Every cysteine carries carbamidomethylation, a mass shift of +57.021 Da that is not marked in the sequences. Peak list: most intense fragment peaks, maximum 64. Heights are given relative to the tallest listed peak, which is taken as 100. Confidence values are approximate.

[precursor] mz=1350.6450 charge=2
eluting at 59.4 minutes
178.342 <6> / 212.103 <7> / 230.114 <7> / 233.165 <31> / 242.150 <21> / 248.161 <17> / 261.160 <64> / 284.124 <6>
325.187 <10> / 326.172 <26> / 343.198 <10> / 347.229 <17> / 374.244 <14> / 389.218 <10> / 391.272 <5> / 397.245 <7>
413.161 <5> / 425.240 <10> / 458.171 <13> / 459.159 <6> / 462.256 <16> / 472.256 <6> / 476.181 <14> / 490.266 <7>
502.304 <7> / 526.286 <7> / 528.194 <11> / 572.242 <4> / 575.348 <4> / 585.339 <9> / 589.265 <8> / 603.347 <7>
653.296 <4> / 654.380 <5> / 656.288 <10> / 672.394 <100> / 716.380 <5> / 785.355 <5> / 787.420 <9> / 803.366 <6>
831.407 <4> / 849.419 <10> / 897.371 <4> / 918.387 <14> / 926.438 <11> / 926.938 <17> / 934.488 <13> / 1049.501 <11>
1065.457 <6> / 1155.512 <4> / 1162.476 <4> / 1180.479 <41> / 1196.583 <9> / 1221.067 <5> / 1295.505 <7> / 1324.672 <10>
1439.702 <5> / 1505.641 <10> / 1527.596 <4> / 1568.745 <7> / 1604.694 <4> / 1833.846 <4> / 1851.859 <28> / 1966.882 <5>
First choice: LFIQTMDPADEDKFDFDPLDVTK
ID confidence: 99%
Competing matches: none
Modifications: none; Chemical formula: C122H182N26O41S; Calculated mass: 2699.2677 Da; Error: +2.9 ppm; Intensity explained: 75%; Backbone bonds with an ion: 16 of 22; Measured neutral mass: 2699.275 Da
Labelled peaks: 248.161 y2, 347.229 y3, 462.256 y4, 672.394 y6, 787.420 y7, 934.488 y8, 1196.583 y10, 1324.672 y11, 1439.702 y12, 1568.745 y13, 1851.859 y16, 926.438 y16++, 1966.882 y17, 261.160 b2, 374.244 b3, 502.304 b4, 603.347 b5, 849.419 b7, 654.380 y6-H2O, 1833.846 y16-H2O, 1155.512 y20-NH3++, 585.339 b5-H2O, 716.380 b6-H2O, 831.407 b7-H2O, 233.165 a2, 212.103 internal QT-H2O, 230.114 internal QT, 242.150 internal IQ, 284.124 internal DPA, 325.187 internal IQT-H2O, 326.172 internal DPL, 343.198 internal IQT, 389.218 internal FIQ, 425.240 internal PLDV, 476.181 internal QTMD, 490.266 internal FIQT, 526.286 internal PLDVT, 528.194 internal PADED, 656.288 internal PADEDK, 926.938 y16++ M+1

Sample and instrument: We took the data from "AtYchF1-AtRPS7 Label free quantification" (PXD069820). Sample origin: Arabidopsis thaliana. Recorded for this sample: material: whole seedlings; time: 11 days old. Digestion protease: trypsin. The spectra come from Orbitrap Fusion Lumos, and fragmentation was by HCD.